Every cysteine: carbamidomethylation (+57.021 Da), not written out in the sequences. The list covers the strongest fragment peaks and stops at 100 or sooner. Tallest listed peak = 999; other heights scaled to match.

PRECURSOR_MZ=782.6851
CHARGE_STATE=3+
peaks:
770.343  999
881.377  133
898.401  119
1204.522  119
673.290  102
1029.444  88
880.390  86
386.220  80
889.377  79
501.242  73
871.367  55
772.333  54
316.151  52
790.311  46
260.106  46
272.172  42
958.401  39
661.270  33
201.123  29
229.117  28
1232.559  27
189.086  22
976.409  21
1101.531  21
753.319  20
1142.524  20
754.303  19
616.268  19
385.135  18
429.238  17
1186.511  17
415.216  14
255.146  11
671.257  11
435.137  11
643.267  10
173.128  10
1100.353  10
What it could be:
1. TSLDEDEVSLDLMQPGDDNPR	99%
Mods: none | Elemental formula: C95H152N26O41S | Calculated mass: 2345.0329 Da | Intensity explained: 91% | Bond coverage: 13 of 20 | Observed mass: 2345.033 Da
Peak labels: [(272.172, "y2"), (501.242, "y4"), (616.268, "y5"), (673.290, "y6"), (770.343, "y7"), (898.401, "y8"), (1029.444, "y9"), (1142.524, "y10"), (189.086, "b2"), (661.270, "b6"), (790.311, "b7"), (889.377, "b8"), (976.409, "b9"), (1204.522, "b11"), (255.146, "y2-17"), (753.319, "y7-17"), (880.390, "y8-18"), (881.377, "y8-17"), (871.367, "b8-18"), (958.401, "b9-18"), (1186.511, "b11-18"), (173.128, "int(SL-28)"), (201.123, "int(SL)"), (229.117, "int(LD)"), (260.106, "int(MQ)"), (316.151, "int(SLD)"), (385.135, "int(PGDD)"), (415.216, "int(VSLD)"), (429.238, "int(EVSL)")]

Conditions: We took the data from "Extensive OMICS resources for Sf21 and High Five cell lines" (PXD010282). Species in the dataset: Spodoptera frugiperda and Trichoplusia ni. Sample details: strain: High Five; material: cells; extract: tryptic peptides, high pH reversed-phase prefractionated; method: MaxQuant Andromeda peak list, HCD FTMS. Proteins were subjected to digestion with trypsin. Fragment peaks have been charge-reduced to 1+ wherever their charge could be determined.